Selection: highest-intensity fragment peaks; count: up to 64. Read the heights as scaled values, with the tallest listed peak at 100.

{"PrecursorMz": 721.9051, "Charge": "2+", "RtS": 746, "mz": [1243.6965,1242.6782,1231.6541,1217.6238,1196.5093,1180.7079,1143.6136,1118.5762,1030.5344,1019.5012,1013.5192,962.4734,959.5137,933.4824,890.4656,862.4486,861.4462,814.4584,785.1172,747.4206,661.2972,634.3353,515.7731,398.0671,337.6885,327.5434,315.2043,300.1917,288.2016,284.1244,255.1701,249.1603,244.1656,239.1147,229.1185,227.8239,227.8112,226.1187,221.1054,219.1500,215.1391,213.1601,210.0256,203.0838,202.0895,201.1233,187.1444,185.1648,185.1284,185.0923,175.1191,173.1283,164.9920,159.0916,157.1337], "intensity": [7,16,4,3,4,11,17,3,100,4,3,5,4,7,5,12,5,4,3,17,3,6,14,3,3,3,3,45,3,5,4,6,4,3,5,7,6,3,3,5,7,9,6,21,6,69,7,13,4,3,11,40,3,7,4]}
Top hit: TVVLPADIMNTIR (very strong)
Elemental formula: C63H111N17O19S | Precursor mass error: -0.4 ppm | Matched intensity: 66% | Bonds covered: 9 of 12 | Precursor neutral mass: 1441.796 Da | Stretches of unproven order: T1-V2, M9-T11
Annotated peaks: 173.1283 (a(2)) | 175.1191 (y(1)) | 187.1444 (internal-TI-CO) | 201.1233 (b(2)) | 215.1391 (internal-TI) | 229.1185 (internal-DI) | 284.1244 (internal-PAD) | 288.2016 (y(2)) | 300.1917 (b(3)) | 515.7731 (y(9)++) | 634.3353 (y(5)) | 747.4206 (y(6)) | 862.4486 (y(7)) | 933.4824 (y(8)) | 1013.5192 (y(9)-NH3) | 1030.5344 (y(9)) | 1143.6136 (y(10)) | 1242.6782 (y(11))
Probable second peptide in the scan: LVLVEEFAVEAPK (2+), giving 213.1601 (b(2)) | 244.1656 (y(2)) | 315.2043 (y(3)) | 890.4656 (y(8)) | 1019.5012 (y(9)) | 1118.5762 (y(10)) | 1231.6541 (y(11))

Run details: Protease: trypsin. The instrument in this experiment was Orbitrap Exploris 240.